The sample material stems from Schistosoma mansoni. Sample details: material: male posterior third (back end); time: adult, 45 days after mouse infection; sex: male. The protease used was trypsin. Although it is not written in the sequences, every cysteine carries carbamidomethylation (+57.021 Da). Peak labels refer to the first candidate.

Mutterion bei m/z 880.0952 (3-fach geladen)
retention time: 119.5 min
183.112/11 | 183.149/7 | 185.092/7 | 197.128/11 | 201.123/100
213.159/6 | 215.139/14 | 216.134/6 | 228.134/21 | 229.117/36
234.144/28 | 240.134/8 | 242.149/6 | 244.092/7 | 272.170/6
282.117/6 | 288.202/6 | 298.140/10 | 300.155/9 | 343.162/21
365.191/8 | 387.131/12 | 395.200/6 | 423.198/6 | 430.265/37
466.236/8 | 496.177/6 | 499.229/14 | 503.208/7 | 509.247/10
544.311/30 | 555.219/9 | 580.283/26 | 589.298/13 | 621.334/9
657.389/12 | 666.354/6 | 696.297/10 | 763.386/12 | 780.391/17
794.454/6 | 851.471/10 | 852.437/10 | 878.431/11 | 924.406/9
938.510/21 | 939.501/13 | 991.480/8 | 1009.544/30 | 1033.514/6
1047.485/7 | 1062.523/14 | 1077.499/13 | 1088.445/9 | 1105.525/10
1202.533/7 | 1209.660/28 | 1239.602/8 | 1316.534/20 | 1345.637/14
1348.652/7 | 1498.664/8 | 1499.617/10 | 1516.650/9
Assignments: {"y2": 234.144, "y4": 430.265, "y5": 544.311, "y6": 657.389, "y7": 794.454, "y8": 851.471, "y9": 938.510, "y10": 1009.544, "y12": 1209.660, "b2": 229.117, "b3": 343.162, "b11": 1316.534, "b13": 1516.650, "y2-H2O": 216.134, "b13-H2O": 1498.664, "b13-NH3": 1499.617, "a2": 201.123, "int. PV": 197.128, "int. LN": 228.134, "int. NE": 244.092, "int. SGH": 282.117, "int. HIN": 365.191, "int. SGHI": 395.200, "int. DHNE": 496.177}
Peptide candidates: {"DLNYDSLDHNEISIASGHINPVSK": "99%"}
Modifications: none | Monoisotopic mass: 2637.2671 Da | Explained intensity: 55% | Backbone bonds with an ion: 13 of 23 | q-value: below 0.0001 | Stretches of unproven order: D1-L2, Y4-E11, P21-V22, S23-K24